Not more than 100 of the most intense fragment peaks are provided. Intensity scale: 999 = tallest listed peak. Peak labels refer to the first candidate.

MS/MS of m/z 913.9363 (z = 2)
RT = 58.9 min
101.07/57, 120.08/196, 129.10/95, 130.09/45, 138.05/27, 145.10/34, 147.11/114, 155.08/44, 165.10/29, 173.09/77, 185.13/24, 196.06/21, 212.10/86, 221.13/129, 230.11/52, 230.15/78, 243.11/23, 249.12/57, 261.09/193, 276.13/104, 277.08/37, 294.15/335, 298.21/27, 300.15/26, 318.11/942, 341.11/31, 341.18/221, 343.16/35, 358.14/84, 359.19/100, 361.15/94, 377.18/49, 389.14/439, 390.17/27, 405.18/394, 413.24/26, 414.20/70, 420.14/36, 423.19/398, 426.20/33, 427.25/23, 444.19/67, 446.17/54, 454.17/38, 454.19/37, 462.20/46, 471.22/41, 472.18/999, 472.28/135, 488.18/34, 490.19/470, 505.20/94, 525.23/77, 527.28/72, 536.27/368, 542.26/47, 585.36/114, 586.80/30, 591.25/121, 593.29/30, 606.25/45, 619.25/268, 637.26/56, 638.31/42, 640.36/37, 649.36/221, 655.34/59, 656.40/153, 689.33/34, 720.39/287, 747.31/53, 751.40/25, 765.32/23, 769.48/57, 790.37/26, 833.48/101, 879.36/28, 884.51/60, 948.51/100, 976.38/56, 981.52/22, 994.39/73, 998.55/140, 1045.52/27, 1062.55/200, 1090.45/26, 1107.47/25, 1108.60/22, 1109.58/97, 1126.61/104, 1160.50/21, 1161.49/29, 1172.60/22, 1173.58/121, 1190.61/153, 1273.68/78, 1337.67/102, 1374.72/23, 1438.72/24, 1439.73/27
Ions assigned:
* 101.07 = immonium Q
* 120.08 = immonium F
* 129.10 = y1-H2O
* 130.09 = y1-NH3
* 145.10 = int. AT-CO
* 147.11 = y1
* 155.08 = int. AT-H2O
* 173.09 = int. AT
* 185.13 = int. IA
* 212.10 = int. GAT-H2O
* 221.13 = int. TF-CO
* 230.11 = int. GAT
* 230.15 = y2-CH4SO
* 243.11 = int. QN
* 249.12 = int. TF
* 261.09 = b2
* 276.13 = int. FQ
* 277.08 = int. EM[+15.9949]
* 294.15 = y2
* 298.21 = int. IAL
* 300.15 = int. DIA
* 318.11 = b3
* 343.16 = int. NDI
* 358.14 = int. QND
* 359.19 = y3-CH4SO
* 361.15 = a4
* 377.18 = int. TFQ
* 389.14 = b4
* 405.18 = y3-H2O
* 413.24 = int. DIAL
* 414.20 = int. NDIA
* 423.19 = y3
* 427.25 = int. ALIE
* 462.20 = a5
* 471.22 = int. QNDI
* 472.18 = b5-H2O
* 472.28 = y4-CH4SO
* 490.19 = b5
* 505.20 = int. FQND
* 536.27 = y4
* 585.36 = y5-CH4SO
* 586.80 = y10-H2O²⁺
* 619.25 = b6-H2O
* 637.26 = b6
* 649.36 = y5
* 656.40 = y6-CH4SO
* 720.39 = y6
* 747.31 = b7-H2O
* 765.32 = b7
* 769.48 = y7-CH4SO
* 833.48 = y7
* 879.36 = b8
* 884.51 = y8-CH4SO
* 948.51 = y8
* 976.38 = b9-H2O
* 994.39 = b9
* 998.55 = y9-CH4SO
* 1045.52 = y9-NH3
* 1062.55 = y9
* 1090.45 = b10-NH3
* 1107.47 = b10
* 1126.61 = y10-CH4SO
* 1160.50 = b11-H2O
* 1161.49 = b11-NH3
* 1172.60 = y10-H2O
* 1173.58 = y10-NH3
* 1190.61 = y10
* 1273.68 = y11-CH4SO
* 1337.67 = y11
* 1374.72 = y12-CH4SO
* 1438.72 = y12
* 1439.73 = y12 M+1
Leading candidate: YN[-17.0265]GATFQNDIALIEM[+15.9949]K
Conf.: moderate
Precursor neutral mass: 1825.858 Da

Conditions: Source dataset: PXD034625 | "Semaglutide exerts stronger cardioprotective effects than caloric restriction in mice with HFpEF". The sample was sourced from Mus musculus. Experimental condition: material: blood plasma. Proteins were digested with trypsin. Fragmentation = HCD.